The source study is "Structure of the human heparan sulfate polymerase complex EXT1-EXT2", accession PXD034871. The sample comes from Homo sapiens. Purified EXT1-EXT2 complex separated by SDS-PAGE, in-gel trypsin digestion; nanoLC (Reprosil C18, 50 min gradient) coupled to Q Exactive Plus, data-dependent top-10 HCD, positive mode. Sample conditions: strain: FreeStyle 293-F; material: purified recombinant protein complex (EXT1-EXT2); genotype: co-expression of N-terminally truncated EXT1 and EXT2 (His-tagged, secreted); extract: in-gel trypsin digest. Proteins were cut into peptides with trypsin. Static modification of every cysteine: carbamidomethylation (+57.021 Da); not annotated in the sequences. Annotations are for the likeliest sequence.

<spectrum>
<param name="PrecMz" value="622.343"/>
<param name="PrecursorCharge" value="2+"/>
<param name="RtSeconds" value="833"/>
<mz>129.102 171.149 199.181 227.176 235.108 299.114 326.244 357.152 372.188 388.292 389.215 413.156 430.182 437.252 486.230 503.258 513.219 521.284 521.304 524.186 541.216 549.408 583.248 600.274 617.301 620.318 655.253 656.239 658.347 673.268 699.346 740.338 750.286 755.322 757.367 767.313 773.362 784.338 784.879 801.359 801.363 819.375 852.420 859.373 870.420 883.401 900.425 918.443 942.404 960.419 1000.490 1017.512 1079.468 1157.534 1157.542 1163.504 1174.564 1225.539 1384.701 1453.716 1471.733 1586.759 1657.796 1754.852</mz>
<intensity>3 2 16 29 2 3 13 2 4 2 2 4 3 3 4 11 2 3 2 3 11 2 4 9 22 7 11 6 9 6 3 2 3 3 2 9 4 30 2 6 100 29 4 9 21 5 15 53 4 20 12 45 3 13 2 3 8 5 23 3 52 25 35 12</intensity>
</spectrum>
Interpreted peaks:
389.215 → y3 +QNK
503.258 → y4 +N
617.301 → y5 +N
819.375 → y6 +W(+15.99)
918.443 → y7 +V
1017.512 → y8 +V
227.176 → b2 +LL
326.244 → b3 +V
129.102 → y1-18
372.188 → y3-17
486.230 → y4-17
600.274 → y5-17
1000.490 → y8-17
199.181 → a2
357.152 → int NNQ
Top hit: LLVVW(+15.99)NNQNK (prob. 90%)
Chemical formula: C56H90N16O16
Share of listed intensity explained: 33%
Cleavages seen: 6 of 9
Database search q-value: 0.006
Protein match: Exostosin-2 (EXT2, Q93063)
Location: 485-494
Taxon: Homo sapiens
Residues the ladder does not order: Q8-K10